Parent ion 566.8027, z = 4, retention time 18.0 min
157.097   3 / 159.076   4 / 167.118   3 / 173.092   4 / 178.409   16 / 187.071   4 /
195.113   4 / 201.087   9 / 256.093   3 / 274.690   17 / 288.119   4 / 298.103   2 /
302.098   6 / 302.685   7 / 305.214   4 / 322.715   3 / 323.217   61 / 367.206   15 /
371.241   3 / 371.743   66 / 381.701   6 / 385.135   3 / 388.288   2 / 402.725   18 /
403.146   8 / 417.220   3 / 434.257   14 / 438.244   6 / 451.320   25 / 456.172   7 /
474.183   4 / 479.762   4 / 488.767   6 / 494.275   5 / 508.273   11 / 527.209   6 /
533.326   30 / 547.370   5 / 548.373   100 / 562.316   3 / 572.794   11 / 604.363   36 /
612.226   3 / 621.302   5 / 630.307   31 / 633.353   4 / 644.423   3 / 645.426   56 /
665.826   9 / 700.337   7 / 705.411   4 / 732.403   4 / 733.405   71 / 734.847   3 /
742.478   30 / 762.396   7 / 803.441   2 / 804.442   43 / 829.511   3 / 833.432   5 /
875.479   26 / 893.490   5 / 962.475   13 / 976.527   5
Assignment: (+304.21)-EVAEAATGEDASSPPPK(+304.21)
Reliability: 99%
Modified residues: a TMTpro tag on the N-terminus and a TMTpro tag on K17
Mass error: -0.5 ppm
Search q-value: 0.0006
From protein: Synaptic vesicle membrane protein VAT-1 homolog (VAT1, Q99536)
Protein positions: 6-22
Organism: Homo sapiens
Neutral mass: 2263.182 Da
Order not fixed by the main ion series: G8-S12
Interpreted peaks:
y2	548.373
b4	733.405
y4^2	371.743
y3^2	323.217
y3	645.426
b5	804.442
b3	604.363
y4	742.478
b2	533.326
b6	875.479
y1	451.320
y2^2	274.690
b1	434.257
internal-AE	201.087
internal-TGED	403.146
internal-GED	302.098
b7	976.527
internal-TG	159.076
internal-GE	187.071
a4	705.411
internal-AT	173.092
intact tag	305.214
internal-TGE	288.119
internal-PP	195.113
internal-PP-CO	167.118
y5	829.511

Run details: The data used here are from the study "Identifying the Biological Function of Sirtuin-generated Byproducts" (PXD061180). Sample organism: Homo sapiens. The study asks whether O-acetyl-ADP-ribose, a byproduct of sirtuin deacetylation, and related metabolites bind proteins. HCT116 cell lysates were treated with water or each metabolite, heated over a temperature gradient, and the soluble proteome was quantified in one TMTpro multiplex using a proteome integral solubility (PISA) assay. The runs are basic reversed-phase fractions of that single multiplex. Sample conditions: strain: HCT116; material: cell lysate; extract: soluble fraction after 48-58 °C heat gradient; multiplexed treatments: water control, O-acetyl-ADP-ribose, ADP-ribose, nicotinamide, NAD, AMP (1 mM each). Cleavage enzyme: trypsin. Acquisition details: instrument Orbitrap Fusion Lumos, fragmentation HCD.